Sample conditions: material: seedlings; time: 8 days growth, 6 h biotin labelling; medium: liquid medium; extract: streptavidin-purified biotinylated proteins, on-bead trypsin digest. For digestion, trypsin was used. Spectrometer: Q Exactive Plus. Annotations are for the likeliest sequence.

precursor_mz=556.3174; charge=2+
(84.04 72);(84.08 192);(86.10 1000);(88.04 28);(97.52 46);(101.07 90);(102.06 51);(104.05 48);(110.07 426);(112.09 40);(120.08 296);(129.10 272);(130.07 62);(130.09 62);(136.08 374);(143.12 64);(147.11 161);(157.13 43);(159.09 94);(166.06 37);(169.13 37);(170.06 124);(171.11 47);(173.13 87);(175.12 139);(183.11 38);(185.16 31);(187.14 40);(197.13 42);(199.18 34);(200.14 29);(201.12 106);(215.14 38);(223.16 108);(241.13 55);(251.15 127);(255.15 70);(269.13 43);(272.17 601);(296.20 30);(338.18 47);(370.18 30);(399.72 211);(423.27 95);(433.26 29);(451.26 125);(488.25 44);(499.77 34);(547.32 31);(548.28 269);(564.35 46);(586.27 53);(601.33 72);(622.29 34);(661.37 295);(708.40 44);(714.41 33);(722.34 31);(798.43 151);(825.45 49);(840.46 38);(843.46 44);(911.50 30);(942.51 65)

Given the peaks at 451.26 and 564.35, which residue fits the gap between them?
The residue mass of leucine or isoleucine (L/I) is 113.08, which matches the gap of 113.09.

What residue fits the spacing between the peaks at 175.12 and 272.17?
Spacing 97.05 -> proline (P), residue mass 97.05.

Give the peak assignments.
m/z 175.12: y1+
m/z 272.17: y2+
m/z 548.28: y4+
m/z 661.37: y5+
m/z 798.43: y6+
m/z 399.72: y6++
m/z 911.50: y7+
m/z 499.77: y8++
m/z 201.12: b2+
m/z 451.26: b4+
m/z 564.35: b5+
m/z 840.46: b7+
m/z 255.15: y2-NH3+
m/z 183.11: b2-H2O+
m/z 296.20: b3-H2O+
m/z 433.26: b4-H2O+
m/z 173.13: a2+
m/z 423.27: a4+
m/z 547.32: precursor-H2O++
m/z 223.16: int. LH-CO
m/z 251.15: int. LH
m/z 338.18: int. SLH
m/z 84.04: imm. E-H2O
m/z 86.10: imm. L/I
m/z 102.06: imm. E
m/z 110.07: imm. H
m/z 112.09: imm. R-NH3
m/z 120.08: imm. F

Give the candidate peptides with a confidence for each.
1) LSLHIFEPR (confident, 99%)

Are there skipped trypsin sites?
Missed cleavages: none.